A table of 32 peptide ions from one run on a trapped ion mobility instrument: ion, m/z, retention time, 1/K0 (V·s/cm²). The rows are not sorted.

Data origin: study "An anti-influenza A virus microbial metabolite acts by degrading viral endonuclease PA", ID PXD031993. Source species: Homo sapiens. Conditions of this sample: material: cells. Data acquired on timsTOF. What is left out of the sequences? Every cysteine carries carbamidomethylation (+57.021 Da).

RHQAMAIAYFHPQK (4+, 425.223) RT 21.5 min; 1/K0 = 0.775
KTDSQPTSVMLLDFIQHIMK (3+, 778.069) RT 87.4 min; 1/K0 = 1.032
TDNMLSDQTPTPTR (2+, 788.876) RT 25.3 min; 1/K0 = 1.039
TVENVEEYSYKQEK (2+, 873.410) RT 18.0 min; 1/K0 = 1.099
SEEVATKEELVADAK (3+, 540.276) RT 20.6 min; 1/K0 = 0.827
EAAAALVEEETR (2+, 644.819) RT 30.3 min; 1/K0 = 0.954
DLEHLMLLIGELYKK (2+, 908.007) RT 88.1 min; 1/K0 = 1.197
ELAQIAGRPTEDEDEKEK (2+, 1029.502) RT 14.6 min; 1/K0 = 1.174
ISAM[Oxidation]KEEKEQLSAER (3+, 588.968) RT 8.0 min; 1/K0 = 0.830
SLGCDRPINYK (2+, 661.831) RT 15.7 min; 1/K0 = 0.971
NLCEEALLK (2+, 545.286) RT 36.8 min; 1/K0 = 0.898
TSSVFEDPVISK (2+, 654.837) RT 42.2 min; 1/K0 = 0.949
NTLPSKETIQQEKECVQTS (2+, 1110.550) RT 21.9 min; 1/K0 = 1.224
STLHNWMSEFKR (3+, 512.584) RT 37.4 min; 1/K0 = 0.800
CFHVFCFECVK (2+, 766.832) RT 52.0 min; 1/K0 = 1.045
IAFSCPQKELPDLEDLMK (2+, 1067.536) RT 73.3 min; 1/K0 = 1.252
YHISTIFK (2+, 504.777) RT 33.8 min; 1/K0 = 0.834
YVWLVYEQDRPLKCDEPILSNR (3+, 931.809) RT 59.1 min; 1/K0 = 1.063
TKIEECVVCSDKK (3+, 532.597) RT 9.9 min; 1/K0 = 0.800
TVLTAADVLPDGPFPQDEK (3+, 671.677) RT 67.0 min; 1/K0 = 0.859
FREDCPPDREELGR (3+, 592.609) RT 14.5 min; 1/K0 = 0.842
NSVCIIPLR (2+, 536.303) RT 48.1 min; 1/K0 = 0.854
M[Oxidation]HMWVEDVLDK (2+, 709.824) RT 52.4 min; 1/K0 = 0.991
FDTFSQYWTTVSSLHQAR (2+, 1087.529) RT 67.4 min; 1/K0 = 1.282
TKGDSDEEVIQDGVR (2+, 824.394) RT 17.7 min; 1/K0 = 1.042
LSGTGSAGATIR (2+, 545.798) RT 12.5 min; 1/K0 = 0.876
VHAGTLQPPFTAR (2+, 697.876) RT 32.0 min; 1/K0 = 0.991
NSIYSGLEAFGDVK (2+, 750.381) RT 61.4 min; 1/K0 = 1.033
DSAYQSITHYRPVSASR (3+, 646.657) RT 29.5 min; 1/K0 = 0.915
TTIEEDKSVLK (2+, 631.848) RT 16.4 min; 1/K0 = 0.964
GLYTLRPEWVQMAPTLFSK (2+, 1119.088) RT 79.1 min; 1/K0 = 1.314
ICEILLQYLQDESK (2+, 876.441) RT 75.8 min; 1/K0 = 1.117